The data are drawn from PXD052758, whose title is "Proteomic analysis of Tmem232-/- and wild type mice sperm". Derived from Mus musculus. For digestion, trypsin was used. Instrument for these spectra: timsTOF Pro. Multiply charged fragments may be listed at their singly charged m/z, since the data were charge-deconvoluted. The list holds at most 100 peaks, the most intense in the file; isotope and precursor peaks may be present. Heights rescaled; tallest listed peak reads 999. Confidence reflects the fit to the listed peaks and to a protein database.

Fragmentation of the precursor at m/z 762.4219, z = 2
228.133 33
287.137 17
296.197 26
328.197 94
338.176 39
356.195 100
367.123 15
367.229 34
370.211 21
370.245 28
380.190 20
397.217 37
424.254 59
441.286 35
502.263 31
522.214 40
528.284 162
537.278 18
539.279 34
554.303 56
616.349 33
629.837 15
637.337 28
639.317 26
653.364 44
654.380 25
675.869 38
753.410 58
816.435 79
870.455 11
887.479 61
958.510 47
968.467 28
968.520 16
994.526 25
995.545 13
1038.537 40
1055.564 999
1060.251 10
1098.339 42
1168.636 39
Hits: {"GVAGAIPAAYVHIER": 0.99}
Molecular formula: C69H110N20O19
Calculated mass: 1522.8256 Da
Error: +2.4 ppm
Matched intensity: 77%
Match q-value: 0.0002
Neutral mass: 1522.829 Da
Residues the ladder does not order: G1-A3, G4-A5, H12-R15
Peak identities:
- 228.133: b3+
- 287.137: y2-NH3+
- 328.197: a5+
- 338.176: b5-H2O+
- 356.195: b5+
- 380.190: HIE internal
- 502.263: PAAYV internal
- 528.284: y9++
- 537.278: y4-NH3+
- 554.303: y4+
- 653.364: y5+
- 675.869: y13-NH3++
- 753.410: precursor-H2O++
- 816.435: y6+
- 870.455: y7-NH3+
- 887.479: y7+
- 958.510: y8+
- 1038.537: y9-NH3+
- 1055.564: y9+
- 1168.636: y10+